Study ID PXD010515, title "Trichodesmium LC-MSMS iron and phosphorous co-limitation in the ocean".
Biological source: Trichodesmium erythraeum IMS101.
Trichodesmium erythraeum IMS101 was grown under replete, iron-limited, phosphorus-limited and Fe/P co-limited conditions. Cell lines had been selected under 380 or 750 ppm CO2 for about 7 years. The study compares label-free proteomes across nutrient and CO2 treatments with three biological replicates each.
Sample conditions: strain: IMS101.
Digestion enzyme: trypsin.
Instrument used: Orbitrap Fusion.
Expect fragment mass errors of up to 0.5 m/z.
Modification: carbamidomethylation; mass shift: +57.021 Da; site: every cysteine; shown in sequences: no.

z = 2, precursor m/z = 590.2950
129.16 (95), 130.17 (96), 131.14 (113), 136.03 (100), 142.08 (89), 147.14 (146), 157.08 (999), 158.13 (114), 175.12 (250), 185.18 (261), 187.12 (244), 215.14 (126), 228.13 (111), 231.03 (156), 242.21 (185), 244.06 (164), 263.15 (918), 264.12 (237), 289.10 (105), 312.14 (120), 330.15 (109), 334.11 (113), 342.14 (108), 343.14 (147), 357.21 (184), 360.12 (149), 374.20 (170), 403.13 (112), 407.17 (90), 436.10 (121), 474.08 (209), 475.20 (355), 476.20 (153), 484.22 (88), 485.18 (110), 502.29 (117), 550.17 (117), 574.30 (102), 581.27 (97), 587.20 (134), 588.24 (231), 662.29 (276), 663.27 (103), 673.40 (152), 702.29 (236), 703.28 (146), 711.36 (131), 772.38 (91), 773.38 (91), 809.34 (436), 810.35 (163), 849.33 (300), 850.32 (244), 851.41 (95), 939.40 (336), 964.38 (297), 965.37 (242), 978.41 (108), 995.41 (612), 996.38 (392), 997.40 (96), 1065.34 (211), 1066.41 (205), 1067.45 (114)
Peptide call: AIGEFCQNLK
Chance of being right: 98%
Chemical formula: C51H82N14O16S
Error: +0.0 ppm
Matched intensity: 36%
Backbone bonds with an ion: 7 of 9
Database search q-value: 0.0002
Observed mass: 1178.575 Da
Residues the ladder does not order: A1-I2, N8-L9
What each peak is: 129.16 is y1-H2O | 147.14 is y1 | 157.08 is a2 | 185.18 is b2 | 242.21 is b3 | 343.14 is a4 | 357.21 is y3-NH3 | 374.20 is y3 | 484.22 is y4-H2O | 502.29 is y4 | 581.27 is p-H2O 2+ | 662.29 is y5 | 663.27 is y5 isotope | 809.34 is y6 | 810.35 is y6 isotope | 978.41 is y8-NH3 | 995.41 is y8 | 996.38 is y8 isotope